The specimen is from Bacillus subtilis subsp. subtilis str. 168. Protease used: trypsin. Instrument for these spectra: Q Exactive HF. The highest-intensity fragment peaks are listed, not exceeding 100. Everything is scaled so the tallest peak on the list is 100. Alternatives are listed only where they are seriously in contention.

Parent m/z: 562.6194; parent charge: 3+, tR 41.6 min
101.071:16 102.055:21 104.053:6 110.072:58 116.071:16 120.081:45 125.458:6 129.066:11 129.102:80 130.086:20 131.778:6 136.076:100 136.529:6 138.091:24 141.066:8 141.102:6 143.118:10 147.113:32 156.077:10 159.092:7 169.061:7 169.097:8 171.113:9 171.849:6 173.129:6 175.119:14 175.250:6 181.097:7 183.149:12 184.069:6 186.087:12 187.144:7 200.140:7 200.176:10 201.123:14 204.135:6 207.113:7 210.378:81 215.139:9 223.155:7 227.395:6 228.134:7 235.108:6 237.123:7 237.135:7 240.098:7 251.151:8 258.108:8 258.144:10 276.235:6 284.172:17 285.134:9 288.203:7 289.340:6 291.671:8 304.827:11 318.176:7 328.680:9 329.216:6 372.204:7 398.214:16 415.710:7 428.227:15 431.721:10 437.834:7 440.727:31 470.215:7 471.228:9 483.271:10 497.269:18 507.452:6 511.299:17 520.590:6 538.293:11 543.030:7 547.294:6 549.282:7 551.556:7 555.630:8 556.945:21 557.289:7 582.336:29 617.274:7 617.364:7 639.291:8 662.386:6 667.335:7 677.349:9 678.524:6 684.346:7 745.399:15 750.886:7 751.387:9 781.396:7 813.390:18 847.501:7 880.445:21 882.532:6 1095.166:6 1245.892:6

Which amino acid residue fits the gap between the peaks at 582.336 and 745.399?
That is a gap of 163.063, so it matches tyrosine (Y) (residue mass 163.063).

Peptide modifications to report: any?
No.

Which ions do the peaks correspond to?
- 147.11: y1 +K
- 284.17: y2 +H
- 398.21: y3 +N
- 511.30: y4 +L
- 582.34: y5 +A
- 291.67: y5 2+
- 745.40: y6 +Y
- 677.35: y11 2+
- 750.89: y12 2+ +F
- 186.09: b2 +AN
- 470.22: b4 +FH
- 684.35: b6 +TL
- 813.39: b7 +E
- 471.23: b8 2+ +Q
- 129.10: y1-H2O
- 130.09: y1-NH3
- 169.06: b2-NH3
- 556.95: precursor-NH3 3+
- 101.07: immonium Q
- 102.06: immonium E
- 110.07: immonium H
- 120.08: immonium F
- 136.08: immonium Y
- 751.39: y12 2+ isotope

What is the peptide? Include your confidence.
ANFHTLEQYALNHK [near certain]

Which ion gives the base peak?
m/z 136.076 corresponds to immonium Y, i.e. the immonium ion of tyrosine.

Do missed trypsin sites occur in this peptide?
None.

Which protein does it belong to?
Xylose isomerase (xylA, P0CI80), residues 409 to 422.

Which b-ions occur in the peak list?
b2, b4, b6, b7 and b8.